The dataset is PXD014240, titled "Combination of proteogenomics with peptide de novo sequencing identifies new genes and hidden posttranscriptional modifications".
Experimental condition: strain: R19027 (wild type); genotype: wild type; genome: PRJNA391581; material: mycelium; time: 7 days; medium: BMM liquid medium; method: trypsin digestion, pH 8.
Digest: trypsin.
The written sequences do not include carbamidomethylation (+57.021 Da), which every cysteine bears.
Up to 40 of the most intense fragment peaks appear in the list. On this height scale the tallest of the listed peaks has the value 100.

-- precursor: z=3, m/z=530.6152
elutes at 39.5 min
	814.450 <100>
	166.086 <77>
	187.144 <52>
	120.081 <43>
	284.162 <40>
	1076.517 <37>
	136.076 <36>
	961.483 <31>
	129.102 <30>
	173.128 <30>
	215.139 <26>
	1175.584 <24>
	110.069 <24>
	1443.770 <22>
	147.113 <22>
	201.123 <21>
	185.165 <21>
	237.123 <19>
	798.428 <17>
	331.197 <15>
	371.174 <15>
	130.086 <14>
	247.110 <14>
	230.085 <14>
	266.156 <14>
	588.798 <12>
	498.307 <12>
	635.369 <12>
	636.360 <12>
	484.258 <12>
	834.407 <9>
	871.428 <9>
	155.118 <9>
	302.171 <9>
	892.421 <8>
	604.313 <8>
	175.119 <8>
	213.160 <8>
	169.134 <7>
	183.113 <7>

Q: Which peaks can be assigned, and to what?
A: y1 +K = 147.113, y4 +TIH = 498.307, y5 +H = 635.369, y6 +Y = 798.428, y7 +Y = 961.483, y8 +D = 1076.517, y9 +V = 1175.584, b2 +IS = 201.123, b3 +T = 302.171, y1-H2O = 129.102, y1-NH3 = 130.086, b2-H2O = 183.113, b3-H2O = 284.162, a2 = 173.128, immonium H = 110.069, immonium Y = 136.076

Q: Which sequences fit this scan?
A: ISTIVDYYHTIHK
Confidence: almost certain

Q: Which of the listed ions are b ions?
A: b2 and b3.